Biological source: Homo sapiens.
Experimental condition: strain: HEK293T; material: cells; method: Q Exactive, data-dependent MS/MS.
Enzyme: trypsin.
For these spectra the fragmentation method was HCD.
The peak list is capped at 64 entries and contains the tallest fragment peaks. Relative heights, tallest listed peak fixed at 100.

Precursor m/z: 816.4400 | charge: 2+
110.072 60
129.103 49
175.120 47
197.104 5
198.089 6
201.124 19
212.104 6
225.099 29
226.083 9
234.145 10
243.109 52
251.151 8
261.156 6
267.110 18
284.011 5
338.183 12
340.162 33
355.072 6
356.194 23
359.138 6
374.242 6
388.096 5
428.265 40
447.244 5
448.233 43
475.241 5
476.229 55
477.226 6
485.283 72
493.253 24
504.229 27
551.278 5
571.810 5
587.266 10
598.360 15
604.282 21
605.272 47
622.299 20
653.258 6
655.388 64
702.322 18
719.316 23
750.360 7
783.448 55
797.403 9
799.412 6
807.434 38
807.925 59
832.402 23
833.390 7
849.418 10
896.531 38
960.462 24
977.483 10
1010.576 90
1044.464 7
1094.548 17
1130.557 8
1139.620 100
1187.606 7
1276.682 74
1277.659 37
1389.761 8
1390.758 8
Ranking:
* QNLHENLQGLGPGVR (prob. 99%)
PTMs: none
Molecular formula: C69H114N24O22
Theoretical neutral mass: 1630.8540 Da
Precursor mass error: +7.0 ppm
Protein match: Paladin (PALD1, Q9ULE6)
Location: 186-200
Taxon: Homo sapiens
Ion assignments: y1 175.120, y4 428.265, y5 485.283, y7 655.388, y8 783.448, y9 896.531, y10 1010.576, y11 1139.620, y12 1276.682, y13 1389.761, b2 243.109, b3 356.194, b4 493.253, b5 622.299, b7 849.418, b8 977.483, b2-H2O 225.099, b2-NH3 226.083, b3-H2O 338.183, b4-H2O 475.241, b4-NH3 476.229, b5-H2O 604.282, b5-NH3 605.272, b6-NH3 719.316, b7-NH3 832.402, b8-NH3 960.462, b10-NH3 1130.557, prec-H2O²⁺ 807.434, prec-NH3²⁺ 807.925, int GPG 212.104, int LH 251.151, int HE 267.110, imm H 110.072, y13 iso1 1390.758